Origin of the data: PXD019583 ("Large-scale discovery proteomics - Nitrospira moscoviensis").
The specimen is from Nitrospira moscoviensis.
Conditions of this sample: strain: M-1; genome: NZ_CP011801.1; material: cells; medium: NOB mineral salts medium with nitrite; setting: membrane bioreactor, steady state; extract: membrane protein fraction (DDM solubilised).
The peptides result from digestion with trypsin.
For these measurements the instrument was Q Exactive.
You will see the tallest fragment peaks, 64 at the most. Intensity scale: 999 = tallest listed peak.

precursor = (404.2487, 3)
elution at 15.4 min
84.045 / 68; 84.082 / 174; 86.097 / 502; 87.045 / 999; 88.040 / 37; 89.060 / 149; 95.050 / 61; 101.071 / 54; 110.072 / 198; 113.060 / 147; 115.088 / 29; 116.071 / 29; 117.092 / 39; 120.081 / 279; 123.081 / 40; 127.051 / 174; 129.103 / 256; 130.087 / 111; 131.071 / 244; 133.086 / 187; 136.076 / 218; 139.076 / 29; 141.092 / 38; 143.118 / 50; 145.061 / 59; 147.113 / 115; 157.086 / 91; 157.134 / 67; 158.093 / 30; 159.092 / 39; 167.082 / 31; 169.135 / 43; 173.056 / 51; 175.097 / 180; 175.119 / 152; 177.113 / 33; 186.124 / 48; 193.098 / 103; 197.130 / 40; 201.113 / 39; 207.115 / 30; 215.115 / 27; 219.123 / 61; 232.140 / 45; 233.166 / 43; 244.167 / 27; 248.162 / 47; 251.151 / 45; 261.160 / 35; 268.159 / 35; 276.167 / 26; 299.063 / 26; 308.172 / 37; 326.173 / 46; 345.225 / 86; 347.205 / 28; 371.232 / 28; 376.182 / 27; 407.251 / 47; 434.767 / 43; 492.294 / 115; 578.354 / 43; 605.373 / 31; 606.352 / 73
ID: IRHAGALFLGR, 0.90
PTMs: none
Molecular formula: C55H91N19O12
Theoretical neutral mass: 1209.7095 Da
Precursor error: +12.2 ppm
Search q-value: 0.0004
Protein: Histidinol dehydrogenase (hisD, A0A0K2G8J1)
Taxon: Nitrospira moscoviensis
Precursor neutral mass: 1209.724 Da
Residues the ladder does not order: I1-H3, A4-G5
Interpreted peaks:
  175.119 y1
  232.140 y2
  345.225 y3
  492.294 y4
  605.373 y5
  407.251 b3
  268.159 b5++
  606.352 b6
  158.093 y1-NH3
  215.115 y2-NH3
  578.354 a6
  86.097 imm L/I
  110.072 imm H
  120.081 imm F